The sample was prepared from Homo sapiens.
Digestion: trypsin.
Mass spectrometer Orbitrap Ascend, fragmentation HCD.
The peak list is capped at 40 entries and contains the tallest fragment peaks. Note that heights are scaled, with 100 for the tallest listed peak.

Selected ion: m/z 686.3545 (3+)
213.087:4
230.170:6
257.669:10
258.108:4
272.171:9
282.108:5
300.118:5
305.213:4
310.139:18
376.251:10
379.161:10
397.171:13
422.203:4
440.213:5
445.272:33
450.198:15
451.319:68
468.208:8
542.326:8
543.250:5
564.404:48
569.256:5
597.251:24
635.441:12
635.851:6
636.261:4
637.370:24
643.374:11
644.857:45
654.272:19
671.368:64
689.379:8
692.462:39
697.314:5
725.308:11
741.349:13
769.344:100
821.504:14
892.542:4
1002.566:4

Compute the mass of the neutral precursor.
It is 2056.042 Da, since (m/z − 1.00728) × 3 gives that value.

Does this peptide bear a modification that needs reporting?
Yes, the peptide carries a TMTpro tag on the N-terminus, phosphorylation on S2 and a TMTpro tag on K14.

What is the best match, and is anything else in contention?
[+304.2071]-AS[+79.9663]PEPPDSAEGALK[+304.2071] [99%]

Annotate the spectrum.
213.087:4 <internal PD>
230.170:6 <?>
257.669:10 <?>
258.108:4 <internal AEG>
272.171:9 <?>
282.108:5 <internal PDS-H2O>
300.118:5 <internal PDS>
305.213:4 <tag ion>
310.139:18 <internal PPD>
376.251:10 <b(1)>
379.161:10 <?>
397.171:13 <internal PPDS>
422.203:4 <?>
440.213:5 <?>
445.272:33 <b(2)-H3PO4>
450.198:15 <?>
451.319:68 <y(1)>
468.208:8 <internal PPDSA>
542.326:8 <b(3)-H3PO4>
543.250:5 <b(2)>
564.404:48 <y(2)>
569.256:5 <?>
597.251:24 <internal PPDSAE>
635.441:12 <y(3)>
635.851:6 <y(10)-H2O++>
636.261:4 <?>
637.370:24 <?>
643.374:11 <?>
644.857:45 <y(10)++>
654.272:19 <?>
671.368:64 <b(4)-H3PO4>
689.379:8 <?>
692.462:39 <y(4)>
697.314:5 <?>
725.308:11 <?>
741.349:13 <a(4)>
769.344:100 <b(4)>
821.504:14 <y(5)>
892.542:4 <y(6)>
1002.566:4 <?>

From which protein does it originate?
Probable E3 ubiquitin-protein ligase IRF2BPL (IRF2BPL, Q9H1B7), residues 546 to 559.

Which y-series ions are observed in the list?
y1, y2, y3, y4, y5, y6 and y10.

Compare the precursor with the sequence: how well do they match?
Error +2.0 ppm vs. calculated m/z 686.3531.

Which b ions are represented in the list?
b1, b2 and b4.